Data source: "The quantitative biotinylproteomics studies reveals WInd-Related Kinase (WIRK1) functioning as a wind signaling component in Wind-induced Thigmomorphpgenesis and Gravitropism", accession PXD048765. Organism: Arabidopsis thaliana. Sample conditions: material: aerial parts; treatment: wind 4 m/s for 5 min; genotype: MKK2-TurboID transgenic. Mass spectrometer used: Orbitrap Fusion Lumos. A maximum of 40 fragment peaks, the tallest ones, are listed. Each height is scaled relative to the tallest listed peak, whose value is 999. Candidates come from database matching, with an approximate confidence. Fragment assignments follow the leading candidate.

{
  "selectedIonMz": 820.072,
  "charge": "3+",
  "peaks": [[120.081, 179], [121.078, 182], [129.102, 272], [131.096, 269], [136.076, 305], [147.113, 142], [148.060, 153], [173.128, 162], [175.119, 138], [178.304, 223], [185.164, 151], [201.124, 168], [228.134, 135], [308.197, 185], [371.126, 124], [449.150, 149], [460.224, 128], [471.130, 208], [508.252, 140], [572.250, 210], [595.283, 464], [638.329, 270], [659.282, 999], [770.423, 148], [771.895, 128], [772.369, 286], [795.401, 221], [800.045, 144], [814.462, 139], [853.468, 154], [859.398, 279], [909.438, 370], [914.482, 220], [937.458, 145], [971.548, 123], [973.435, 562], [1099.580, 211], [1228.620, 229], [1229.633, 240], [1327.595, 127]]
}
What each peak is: none made
Proposed sequence: none found
Measured neutral mass: 2457.194 Da